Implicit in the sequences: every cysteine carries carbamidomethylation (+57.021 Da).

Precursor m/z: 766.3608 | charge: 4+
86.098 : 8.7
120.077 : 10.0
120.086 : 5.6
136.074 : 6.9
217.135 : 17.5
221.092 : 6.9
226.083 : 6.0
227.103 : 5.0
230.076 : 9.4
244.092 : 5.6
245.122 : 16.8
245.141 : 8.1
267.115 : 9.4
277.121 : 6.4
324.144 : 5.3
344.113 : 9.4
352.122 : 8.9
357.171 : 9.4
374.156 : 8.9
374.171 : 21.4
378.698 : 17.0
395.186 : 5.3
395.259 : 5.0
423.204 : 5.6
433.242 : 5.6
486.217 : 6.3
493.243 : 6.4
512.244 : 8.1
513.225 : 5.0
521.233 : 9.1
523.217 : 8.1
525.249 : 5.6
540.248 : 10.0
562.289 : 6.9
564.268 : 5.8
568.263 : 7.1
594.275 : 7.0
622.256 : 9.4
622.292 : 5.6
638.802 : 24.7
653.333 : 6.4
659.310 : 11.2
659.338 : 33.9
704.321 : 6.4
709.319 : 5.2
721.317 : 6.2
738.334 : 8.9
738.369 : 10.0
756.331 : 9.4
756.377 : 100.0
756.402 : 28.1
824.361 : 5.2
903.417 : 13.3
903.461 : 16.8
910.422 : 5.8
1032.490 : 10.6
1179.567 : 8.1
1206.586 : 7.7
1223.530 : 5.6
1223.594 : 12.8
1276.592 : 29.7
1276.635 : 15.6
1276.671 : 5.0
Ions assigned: 433.242: y4, 562.289: y5 +E, 659.338: y6 +P, 756.377: y7 +P, 378.698: y7++, 903.461: y8 +F, 1032.490: y9 +E, 1179.567: y10 +F, 1276.635: y11 +P, 638.802: y11++, 230.076: b2 +DN, 344.113: b3 +N, 540.248: b5 +PV, 738.369: b7 +VV, 1223.594: b11, 523.217: b5-NH3, 622.292: b6-NH3, 1206.586: b11-NH3, 512.244: a5, 221.092: int. YG, 226.083: int. EN-H2O, 227.103: int. PE, 244.092: int. EN, 277.121: int. FE, 374.171: int. PFE, 486.217: int. LENE, 86.098: imm L/I, 136.074: imm Y
Putative peptide: DNNPVVVLENELMYGVPFEFPPEAQSK, very high
PTMs: none; Chemical formula: C139H208N32O44S; Precursor error: -19.6 ppm; Share of listed intensity explained: 55%; Protein: Pyruvate dehydrogenase E1 component subunit beta, mitochondrial (PDHB, P11177); Protein positions: 193-219; Taxon: Homo sapiens; Precursor neutral mass: 3061.414 Da; Stretches of unproven order: D1-N2, P4-V5, L8-E11, L12-V16, A24-K27

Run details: The origin of the sample is Homo sapiens. Sample conditions: strain: 201B7 induced pluripotent stem cell line (passage 32); material: cell lysate tryptic digest. Proteolysis: trypsin. Acquired on TripleTOF 5600.